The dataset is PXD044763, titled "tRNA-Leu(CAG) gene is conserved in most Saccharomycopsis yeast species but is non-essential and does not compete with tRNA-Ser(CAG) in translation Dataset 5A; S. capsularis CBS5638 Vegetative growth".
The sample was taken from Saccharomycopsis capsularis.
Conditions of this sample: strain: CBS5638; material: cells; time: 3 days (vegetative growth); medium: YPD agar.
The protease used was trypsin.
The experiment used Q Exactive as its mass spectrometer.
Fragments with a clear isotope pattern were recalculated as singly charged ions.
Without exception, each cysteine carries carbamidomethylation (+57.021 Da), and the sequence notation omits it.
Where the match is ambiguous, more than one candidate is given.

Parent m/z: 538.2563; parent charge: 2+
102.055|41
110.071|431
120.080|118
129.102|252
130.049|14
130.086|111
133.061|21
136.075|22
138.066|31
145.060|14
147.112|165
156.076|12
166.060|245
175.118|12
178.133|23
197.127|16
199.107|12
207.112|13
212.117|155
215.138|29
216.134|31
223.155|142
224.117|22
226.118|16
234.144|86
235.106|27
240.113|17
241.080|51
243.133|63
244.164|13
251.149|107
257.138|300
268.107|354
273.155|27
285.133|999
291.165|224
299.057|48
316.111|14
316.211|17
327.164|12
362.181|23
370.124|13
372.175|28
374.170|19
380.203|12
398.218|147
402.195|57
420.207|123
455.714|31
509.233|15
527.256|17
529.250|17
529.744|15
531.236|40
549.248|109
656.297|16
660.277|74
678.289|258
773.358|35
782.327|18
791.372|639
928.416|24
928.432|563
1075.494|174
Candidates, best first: {"FHIEEEGSK": "very high, 99%"}
Mods: none | Theoretical neutral mass: 1074.4982 Da | Share of listed intensity explained: 82% | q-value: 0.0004 | Protein: Phosphoglycerate kinase (DASC09_031200, A0AAV5QN90) | Observed mass: 1074.498 Da | Residues the ladder does not order: none
What each peak is: imm E (102.06), imm H (110.07), imm F (120.08), y1-H2O (129.10), y1-NH3 (130.09), int(GS) (145.06), y1 (147.11), int(IE-CO) (215.14), y2-H2O (216.13), int(HI-CO) (223.16), y2 (234.14), int(IE) (243.13), int(HI) (251.15), a2 (257.14), y3-H2O (273.16), b2 (285.13), y3 (291.17), int(EEG) (316.11), int(IEE) (372.18), b3-H2O (380.20), b3 (398.22), y4-H2O (402.20), y4 (420.21), y8-H2O²⁺ (455.71), int(HIEE) (509.23), b4 (527.26), parent-H2O²⁺ (529.25), parent-NH3²⁺ (529.74), y5-H2O (531.24), y5 (549.25), b5 (656.30), y6-H2O (660.28), y6 (678.29), y7-H2O (773.36), y7 (791.37), y8 (928.43), parent (1075.49)